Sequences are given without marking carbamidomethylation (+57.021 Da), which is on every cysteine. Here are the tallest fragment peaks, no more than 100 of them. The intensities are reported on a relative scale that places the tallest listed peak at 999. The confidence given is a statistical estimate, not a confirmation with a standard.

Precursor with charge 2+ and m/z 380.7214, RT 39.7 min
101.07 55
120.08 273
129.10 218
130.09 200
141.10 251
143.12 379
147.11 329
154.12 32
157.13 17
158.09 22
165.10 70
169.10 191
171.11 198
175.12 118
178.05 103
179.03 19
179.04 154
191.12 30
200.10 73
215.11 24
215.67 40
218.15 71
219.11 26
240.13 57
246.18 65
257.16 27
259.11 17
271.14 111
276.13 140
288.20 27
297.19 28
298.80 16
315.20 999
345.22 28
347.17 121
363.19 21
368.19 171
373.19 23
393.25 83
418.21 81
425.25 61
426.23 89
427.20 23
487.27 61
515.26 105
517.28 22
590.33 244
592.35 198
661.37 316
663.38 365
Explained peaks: {"y1 +K": 147.11, "y2 +V": 246.18, "y3 +F": 393.25, "y5 +AQ": 592.35, "y6 +A": 663.38, "b2 +PA": 169.10, "b3 +A": 240.13, "b4 +Q": 368.19, "b5 +F": 515.26, "y1-H2O": 129.10, "y1-NH3": 130.09, "a2": 141.10, "a5": 487.27, "internal-AAQ": 271.14, "internal-AQF": 347.17, "internal-AAQF": 418.21, "immonium Q": 101.07, "immonium F": 120.08}
Potential peptides:
  PAAQFVK: 99%
Calculated mass: 759.4279 Da
Share of listed intensity explained: 46%
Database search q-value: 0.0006
Precursor neutral mass: 759.428 Da

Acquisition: Enzyme: trypsin. These spectra were measured on Q Exactive HF.